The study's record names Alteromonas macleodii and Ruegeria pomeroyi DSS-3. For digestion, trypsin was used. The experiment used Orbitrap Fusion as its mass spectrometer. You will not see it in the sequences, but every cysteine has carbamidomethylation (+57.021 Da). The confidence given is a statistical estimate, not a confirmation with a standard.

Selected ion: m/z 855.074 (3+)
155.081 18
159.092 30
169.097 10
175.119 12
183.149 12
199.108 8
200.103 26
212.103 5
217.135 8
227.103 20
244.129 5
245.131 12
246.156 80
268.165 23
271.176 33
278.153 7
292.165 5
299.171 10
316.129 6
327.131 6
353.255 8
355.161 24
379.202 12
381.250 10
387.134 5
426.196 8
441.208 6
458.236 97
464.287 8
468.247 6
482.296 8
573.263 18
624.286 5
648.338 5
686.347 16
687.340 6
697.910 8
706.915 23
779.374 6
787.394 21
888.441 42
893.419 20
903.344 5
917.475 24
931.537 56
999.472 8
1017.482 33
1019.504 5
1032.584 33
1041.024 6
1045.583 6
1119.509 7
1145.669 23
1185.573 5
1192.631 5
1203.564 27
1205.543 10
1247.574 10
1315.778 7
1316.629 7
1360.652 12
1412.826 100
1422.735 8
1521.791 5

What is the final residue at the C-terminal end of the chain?
The residue is arginine (R).

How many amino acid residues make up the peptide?
Its length is 22 residues.

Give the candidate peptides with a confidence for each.
1. YKGLGEMNPEQLWETTLDPDAR [99%]

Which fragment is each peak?
159.092 imm(W) | 175.119 y1 | 199.108 internal PE-CO | 212.103 internal NP | 227.103 internal PE | 246.156 y2 | 292.165 b2 | 316.129 internal WE | 355.161 internal PEQ | 441.208 y4-NH3 | 458.236 y4 | 468.247 internal PEQL | 573.263 y5 | 624.286 b11(2+) | 648.338 b6 | 686.347 y6 | 779.374 b7 | 787.394 y7 | 888.441 y8 | 893.419 b8 | 999.472 y9-H2O | 1017.482 y9 | 1119.509 b10 | 1203.564 y10 | 1247.574 b11 | 1360.652 b12